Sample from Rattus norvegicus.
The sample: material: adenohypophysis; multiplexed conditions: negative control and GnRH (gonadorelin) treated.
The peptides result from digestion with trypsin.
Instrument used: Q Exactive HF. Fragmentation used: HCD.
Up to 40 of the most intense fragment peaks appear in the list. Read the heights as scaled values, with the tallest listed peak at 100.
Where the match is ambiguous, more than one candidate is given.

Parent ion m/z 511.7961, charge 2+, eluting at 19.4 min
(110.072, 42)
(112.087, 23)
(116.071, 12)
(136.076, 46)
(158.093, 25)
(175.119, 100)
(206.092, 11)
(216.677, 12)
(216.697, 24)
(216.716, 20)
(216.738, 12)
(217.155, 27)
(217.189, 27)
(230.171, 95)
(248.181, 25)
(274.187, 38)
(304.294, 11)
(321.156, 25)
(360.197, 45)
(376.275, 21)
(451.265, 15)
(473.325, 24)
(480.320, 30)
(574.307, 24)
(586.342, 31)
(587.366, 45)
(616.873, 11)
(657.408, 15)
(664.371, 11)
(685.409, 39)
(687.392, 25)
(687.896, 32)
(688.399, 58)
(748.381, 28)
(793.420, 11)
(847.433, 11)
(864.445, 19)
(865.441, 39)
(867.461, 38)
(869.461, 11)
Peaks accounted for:
imm R-NH3 112.087
imm Y 136.076
y1-NH3 158.093
y1 175.119
cleaved tag 230.171
y2-NH3 321.156
b4 586.342
y6 664.371
b5 685.409
Best candidate: [TMT6plex]-EAVGVYR (prob. 98%)
Formula: C43[13C]4H76N11[15N]O13
Monoisotopic mass: 1021.5759 Da
Precursor error: +1.7 ppm
Intensity explained: 34%
Backbone bonds with an ion: 4 of 6
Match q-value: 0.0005